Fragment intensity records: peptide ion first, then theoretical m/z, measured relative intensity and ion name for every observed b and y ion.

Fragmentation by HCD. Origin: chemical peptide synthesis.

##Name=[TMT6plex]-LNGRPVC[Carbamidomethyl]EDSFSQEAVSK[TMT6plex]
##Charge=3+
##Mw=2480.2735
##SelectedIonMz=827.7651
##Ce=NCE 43
m/e | abundance | assignment
----- | ----- | -----
335.714 | 500 | b4++
343.254 | 2100 | b1
376.276 | 4500 | y1
384.240 | 300 | b5++
433.774 | 300 | b6++
457.297 | 2000 | b2
463.308 | 10000 | y2
513.789 | 400 | b7++
514.319 | 1400 | b3
562.376 | 3301 | y3
578.311 | 700 | b8++
633.413 | 3899 | y4
635.824 | 6802 | b9++
679.340 | 1801 | b10++
752.874 | 1100 | b11++
762.456 | 1600 | y5
796.390 | 1400 | b12++
860.420 | 1000 | b13++
890.514 | 500 | y6
924.941 | 900 | b14++
977.547 | 700 | y7
1270.641 | 1700 | b9

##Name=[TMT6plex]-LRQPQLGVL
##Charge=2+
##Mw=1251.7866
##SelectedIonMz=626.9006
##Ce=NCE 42
m/e | abundance | assignment
----- | ----- | -----
132.102 | 1400 | y1
231.170 | 1300 | y2
288.192 | 200 | y3
343.254 | 1000 | b1
362.737 | 2500 | b4++
401.276 | 100 | y4
426.766 | 9702 | b5++
483.308 | 3101 | b6++
499.355 | 2200 | b2
511.819 | 10000 | b7++
561.353 | 1000 | b8++
626.387 | 600 | y6
627.414 | 3301 | b3
724.467 | 400 | b4
852.525 | 1200 | b5
910.547 | 300 | y8
965.609 | 300 | b6
1022.631 | 1500 | b7

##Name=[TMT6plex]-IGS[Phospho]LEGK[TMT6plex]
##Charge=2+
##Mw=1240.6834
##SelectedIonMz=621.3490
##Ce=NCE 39
m/e | abundance | assignment
----- | ----- | -----
343.254 | 5298 | b1
376.276 | 10000 | y1
400.276 | 1801 | b2
433.297 | 4800 | y2
562.340 | 1801 | y3
675.424 | 1300 | y4
899.444 | 700 | y6

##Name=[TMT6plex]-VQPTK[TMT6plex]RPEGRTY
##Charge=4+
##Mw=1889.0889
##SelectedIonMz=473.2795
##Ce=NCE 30
m/e | abundance | assignment
----- | ----- | -----
182.081 | 3999 | y1
283.129 | 1143 | y2
329.239 | 1714 | b1
361.677 | 2142 | y6++
390.257 | 10000 | b6+++
412.573 | 571 | y8+++
439.728 | 286 | y7++
457.297 | 3713 | b2
465.622 | 4570 | b8+++
478.607 | 1000 | y10+++
484.629 | 1000 | b9+++
496.251 | 2285 | y4
506.831 | 1571 | b5++
521.293 | 2285 | y11+++
536.663 | 571 | b10+++
668.880 | 428 | y9++
717.407 | 428 | y10++
722.347 | 4429 | y6

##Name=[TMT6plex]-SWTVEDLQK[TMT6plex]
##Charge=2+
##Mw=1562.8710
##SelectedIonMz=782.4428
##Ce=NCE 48
m/e | abundance | assignment
----- | ----- | -----
317.202 | 10000 | b1
376.276 | 2300 | y1
503.282 | 3101 | b2
504.334 | 400 | y2
604.329 | 2500 | b3
617.418 | 400 | y3
703.398 | 500 | b4
832.440 | 300 | b5
947.467 | 900 | b6

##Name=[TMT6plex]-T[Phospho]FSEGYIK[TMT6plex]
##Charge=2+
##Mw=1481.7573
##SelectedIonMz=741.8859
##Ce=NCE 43
m/e | abundance | assignment
----- | ----- | -----
376.276 | 10000 | y1
411.184 | 1200 | b1
489.360 | 3999 | y2
652.423 | 1100 | y3
709.445 | 2800 | y4
838.487 | 700 | y5
925.519 | 1200 | y6
1072.588 | 800 | y7

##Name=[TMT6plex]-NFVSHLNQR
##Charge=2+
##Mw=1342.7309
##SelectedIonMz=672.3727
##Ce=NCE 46
m/e | abundance | assignment
----- | ----- | -----
175.119 | 9800 | y1
303.178 | 2100 | y2
344.213 | 8799 | b1
407.724 | 700 | b5++
417.220 | 1400 | y3
491.282 | 8599 | b2
530.305 | 1200 | y4
590.350 | 6401 | b3
667.363 | 1000 | y5
677.382 | 10000 | b4
754.395 | 1500 | y6
814.441 | 1300 | b5
853.464 | 800 | y7
1000.532 | 800 | y8

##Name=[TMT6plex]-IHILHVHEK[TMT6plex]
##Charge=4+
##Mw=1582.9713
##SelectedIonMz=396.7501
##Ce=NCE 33
m/e | abundance | assignment
----- | ----- | -----
240.660 | 1899 | b2++
297.202 | 600 | b3++
321.692 | 4299 | y3++
343.254 | 5200 | b1
371.226 | 1300 | y4++
376.276 | 10000 | y1
422.274 | 2200 | b5++
439.756 | 3401 | y5++
480.313 | 8198 | b2
496.298 | 3301 | y6++
505.318 | 6699 | y2
552.840 | 900 | y7++
593.397 | 1400 | b3
642.377 | 3601 | y3
706.481 | 2900 | b4
741.446 | 2100 | y4

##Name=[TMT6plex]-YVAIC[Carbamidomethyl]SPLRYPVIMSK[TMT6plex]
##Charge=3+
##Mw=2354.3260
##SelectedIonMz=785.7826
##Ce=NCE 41
m/e | abundance | assignment
----- | ----- | -----
376.276 | 3301 | y1
393.234 | 9399 | b1
463.308 | 4199 | y2
492.302 | 6699 | b2
563.339 | 10000 | b3
594.348 | 5200 | y3
645.366 | 2400 | b9++
676.423 | 5400 | b4
707.432 | 4600 | y4
716.931 | 700 | y10++
726.897 | 800 | b10++
760.447 | 800 | y11++
775.424 | 700 | b11++
806.501 | 1300 | y5
824.958 | 1801 | b12++
836.454 | 3999 | b5
840.462 | 1100 | y12++
881.500 | 900 | b13++
897.004 | 900 | y13++
903.553 | 6602 | y6
923.486 | 4900 | b6
932.523 | 2000 | y14++
982.057 | 2000 | y15++
1066.617 | 2700 | y7
1133.623 | 800 | b8
1432.855 | 500 | y10
1679.917 | 800 | y12

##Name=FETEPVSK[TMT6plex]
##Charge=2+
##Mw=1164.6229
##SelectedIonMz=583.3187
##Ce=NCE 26
m/e | abundance | assignment
----- | ----- | -----
277.118 | 2200 | b2
330.218 | 4800 | y4++
376.276 | 1500 | y1
378.166 | 1600 | b3
463.308 | 1801 | y2
507.209 | 1500 | b4
659.429 | 10000 | y4
788.472 | 500 | y5
889.519 | 1200 | y6